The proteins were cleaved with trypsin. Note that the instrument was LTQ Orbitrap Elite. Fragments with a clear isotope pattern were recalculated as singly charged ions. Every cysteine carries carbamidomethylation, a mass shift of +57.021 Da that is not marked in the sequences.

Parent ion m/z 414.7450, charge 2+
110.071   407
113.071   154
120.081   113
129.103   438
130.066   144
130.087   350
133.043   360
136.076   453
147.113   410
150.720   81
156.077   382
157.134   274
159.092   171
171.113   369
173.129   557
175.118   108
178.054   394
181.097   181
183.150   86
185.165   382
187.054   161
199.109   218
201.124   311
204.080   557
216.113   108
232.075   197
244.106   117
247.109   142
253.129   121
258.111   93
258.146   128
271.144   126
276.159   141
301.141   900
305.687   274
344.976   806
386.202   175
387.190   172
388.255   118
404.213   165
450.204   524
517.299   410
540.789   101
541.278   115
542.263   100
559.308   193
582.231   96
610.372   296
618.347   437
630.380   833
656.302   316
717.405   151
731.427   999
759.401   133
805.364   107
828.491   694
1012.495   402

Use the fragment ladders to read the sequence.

With m/z 414.7450 and charge 2+, the precursor has a neutral mass of 827.475 Da.

Stepping through the y ions from the C-terminus, beginning from water plus a proton (19.018):
y1 147.113: +128.095 = K
y2 276.159: +129.046 = E
y3 404.213: +128.054 = Q
y4 517.299: +113.086 = L/I
y5 630.380: +113.081 = L/I
y6 731.427: +101.047 = T
Mass difference, last y ion to MH+: 97.06 = P

The peptide assignment is PTLIQEK, for which the calculated mass is 827.475 Da. Caveat: nothing in these steps tells L from I.

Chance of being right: 0.99
Matched peaks: 147.113: y1, 276.159: y2, 404.213: y3, 517.299: y4, 630.380: y5, 731.427: y6, 199.109: b2, 129.103: y1-H2O, 130.087: y1-NH3, 258.146: y2-H2O, 386.202: y3-H2O, 387.190: y3-NH3, 181.097: b2-H2O, 171.113: a2